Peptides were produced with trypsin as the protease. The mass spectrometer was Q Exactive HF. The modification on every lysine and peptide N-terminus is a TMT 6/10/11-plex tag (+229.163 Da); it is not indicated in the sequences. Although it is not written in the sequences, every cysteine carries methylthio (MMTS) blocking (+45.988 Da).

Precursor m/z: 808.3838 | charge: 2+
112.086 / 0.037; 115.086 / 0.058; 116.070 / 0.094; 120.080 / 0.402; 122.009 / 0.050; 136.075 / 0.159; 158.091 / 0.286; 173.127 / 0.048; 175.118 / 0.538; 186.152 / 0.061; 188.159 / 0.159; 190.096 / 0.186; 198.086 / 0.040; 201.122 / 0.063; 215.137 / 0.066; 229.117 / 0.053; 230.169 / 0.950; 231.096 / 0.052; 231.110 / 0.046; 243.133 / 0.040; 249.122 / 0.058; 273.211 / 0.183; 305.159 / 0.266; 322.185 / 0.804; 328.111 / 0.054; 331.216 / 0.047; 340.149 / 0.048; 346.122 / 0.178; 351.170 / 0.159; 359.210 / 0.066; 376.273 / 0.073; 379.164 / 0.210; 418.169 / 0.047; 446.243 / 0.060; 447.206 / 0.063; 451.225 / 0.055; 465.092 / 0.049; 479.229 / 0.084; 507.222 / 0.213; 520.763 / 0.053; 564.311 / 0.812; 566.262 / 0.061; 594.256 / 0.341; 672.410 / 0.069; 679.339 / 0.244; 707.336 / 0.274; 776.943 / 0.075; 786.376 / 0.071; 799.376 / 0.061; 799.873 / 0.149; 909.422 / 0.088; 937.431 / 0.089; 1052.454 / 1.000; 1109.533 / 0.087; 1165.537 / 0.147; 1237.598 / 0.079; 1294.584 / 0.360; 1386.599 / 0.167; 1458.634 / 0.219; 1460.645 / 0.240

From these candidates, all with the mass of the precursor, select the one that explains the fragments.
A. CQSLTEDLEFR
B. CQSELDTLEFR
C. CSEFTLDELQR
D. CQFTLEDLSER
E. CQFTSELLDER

A
The number of matched b and y ions is 16 for A, 12 for B, 3 for C, 5 for D and 5 for E.

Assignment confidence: 0.99
Peaks accounted for:
112.086 → R-17 immonium
120.080 → F immonium
158.091 → y1-17
173.127 → SL-28 internal
175.118 → y1
201.122 → SL internal
215.137 → LT internal
229.117 → DL internal
230.169 → cleaved tag
231.096 → TE internal
243.133 → LE internal
305.159 → y2-17
322.185 → y2
328.111 → TED-18 internal
346.122 → TED internal
351.170 → a1
379.164 → b1
451.225 → y3
479.229 → a2
507.222 → b2
564.311 → y4
566.262 → a3
594.256 → b3
679.339 → y5
707.336 → b4
799.376 → precursor-18^2
799.873 → precursor-17^2
909.422 → y7
937.431 → b6
1052.454 → b7
1109.533 → y9
1165.537 → b8
1237.598 → y10
1294.584 → b9